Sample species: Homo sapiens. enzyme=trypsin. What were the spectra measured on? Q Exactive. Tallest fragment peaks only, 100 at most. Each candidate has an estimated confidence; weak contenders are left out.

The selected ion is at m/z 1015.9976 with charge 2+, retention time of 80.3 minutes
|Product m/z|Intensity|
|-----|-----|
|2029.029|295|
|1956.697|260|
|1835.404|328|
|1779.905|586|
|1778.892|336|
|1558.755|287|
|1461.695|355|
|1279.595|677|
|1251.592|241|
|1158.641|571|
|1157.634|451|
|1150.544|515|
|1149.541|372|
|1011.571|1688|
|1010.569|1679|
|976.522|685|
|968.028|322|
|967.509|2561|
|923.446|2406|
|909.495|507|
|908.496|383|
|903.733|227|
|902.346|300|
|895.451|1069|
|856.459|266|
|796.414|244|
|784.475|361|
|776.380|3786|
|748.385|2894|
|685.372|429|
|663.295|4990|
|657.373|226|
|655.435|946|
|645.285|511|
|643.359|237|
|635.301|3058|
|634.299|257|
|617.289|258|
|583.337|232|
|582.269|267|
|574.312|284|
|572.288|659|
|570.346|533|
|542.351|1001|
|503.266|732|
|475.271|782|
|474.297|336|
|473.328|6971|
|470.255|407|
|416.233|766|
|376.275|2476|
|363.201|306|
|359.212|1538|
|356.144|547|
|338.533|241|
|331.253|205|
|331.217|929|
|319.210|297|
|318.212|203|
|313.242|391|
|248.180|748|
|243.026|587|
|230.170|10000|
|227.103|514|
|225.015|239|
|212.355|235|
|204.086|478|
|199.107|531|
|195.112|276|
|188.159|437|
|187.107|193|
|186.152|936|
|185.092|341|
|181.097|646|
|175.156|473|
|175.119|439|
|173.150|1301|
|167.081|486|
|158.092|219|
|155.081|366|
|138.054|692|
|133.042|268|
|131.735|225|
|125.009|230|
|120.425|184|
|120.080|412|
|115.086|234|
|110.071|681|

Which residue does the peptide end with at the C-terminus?
That is lysine (K).

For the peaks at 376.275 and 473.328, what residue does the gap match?
gap=97.053; residue=proline (P); residue mass=97.053

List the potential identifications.
[TMT6plex]-EGSC[Carbamidomethyl]IFPEELS[Phospho]PK[TMT6plex], probability 0.99

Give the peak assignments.
230.170 is intact tag, 473.328 is y2, 663.295 is b4, 776.380 is b5, 635.301 is a4, 748.385 is a5, 376.275 is y1, 923.446 is b6, 1011.571 is y7-H3PO4 13C, 1010.569 is y7-H3PO4, 359.212 is b1, 895.451 is a6, 542.351 is y3-H3PO4, 655.435 is y4-H3PO4, 331.217 is a1, 475.271 is a3, 416.233 is b2, 503.266 is b3, 1158.641 is y8-H3PO4 13C, 356.144 is internal PEE, 1150.544 is b8 13C, 645.285 is b4-H2O, 1157.634 is y8-H3PO4, 120.080 is Imm-F, 1149.541 is b8, 784.475 is y5-H3PO4, 133.042 is Imm-C(cam)